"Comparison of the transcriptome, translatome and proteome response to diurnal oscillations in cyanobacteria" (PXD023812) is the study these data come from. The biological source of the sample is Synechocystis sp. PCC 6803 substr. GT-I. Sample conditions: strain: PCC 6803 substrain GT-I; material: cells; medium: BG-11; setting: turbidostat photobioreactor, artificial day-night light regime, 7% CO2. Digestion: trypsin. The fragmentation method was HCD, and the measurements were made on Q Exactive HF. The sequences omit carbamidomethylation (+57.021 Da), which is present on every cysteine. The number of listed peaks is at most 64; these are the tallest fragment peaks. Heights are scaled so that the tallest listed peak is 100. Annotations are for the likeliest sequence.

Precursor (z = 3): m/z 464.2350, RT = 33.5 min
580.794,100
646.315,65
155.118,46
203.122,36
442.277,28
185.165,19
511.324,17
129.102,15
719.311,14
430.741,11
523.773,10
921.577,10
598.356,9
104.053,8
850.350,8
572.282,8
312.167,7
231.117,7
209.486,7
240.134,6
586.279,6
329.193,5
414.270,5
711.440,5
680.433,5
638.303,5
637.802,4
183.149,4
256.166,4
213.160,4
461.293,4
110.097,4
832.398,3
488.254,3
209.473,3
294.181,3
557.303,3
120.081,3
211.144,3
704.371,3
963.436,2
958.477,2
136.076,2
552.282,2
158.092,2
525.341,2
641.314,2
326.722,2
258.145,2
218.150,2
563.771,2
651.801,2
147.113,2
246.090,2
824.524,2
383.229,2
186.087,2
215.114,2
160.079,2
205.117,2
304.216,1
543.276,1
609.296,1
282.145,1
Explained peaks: y3 at 329.193 | y4 at 442.277 | y5 at 557.303 | y6 at 704.371 | y7++ at 430.741 | y8++ at 488.254 | y9++ at 523.773 | y10++ at 580.794 | y11++ at 646.315 | b2 at 231.117 | y2-NH3 at 215.114 | y3-NH3 at 312.167 | y8-NH3 at 958.477 | y10-NH3++ at 572.282 | y11-NH3++ at 637.802 | a2 at 203.122 | internal NA-CO at 158.092 | internal LP-CO at 183.149 | internal NA at 186.087 | internal LP at 211.144 | internal MN at 246.090 | immonium M at 104.053 | immonium F at 120.081 | y11-NH3++ iso1 at 638.303
Hits: {"VMNADRFDLPRG": "99%"}
Formula: C59H95N19O18S; Explained intensity: 58%; Backbone bonds with an ion: 9 of 11; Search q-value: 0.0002; Species: Synechocystis sp.; Precursor neutral mass: 1389.683 Da; Residues the ladder does not order: P10-G12
Likely also present: LVEKPILSPPVAK, 3+, precursor 464.29. Ions: y1 at 147.113 | b2 at 213.160 | y2 at 218.150 | y4 at 414.270 | y5 at 511.324 | y6 at 598.356 | b6 at 680.433 | y7 at 711.440 | y8 at 824.524 | y9 at 921.577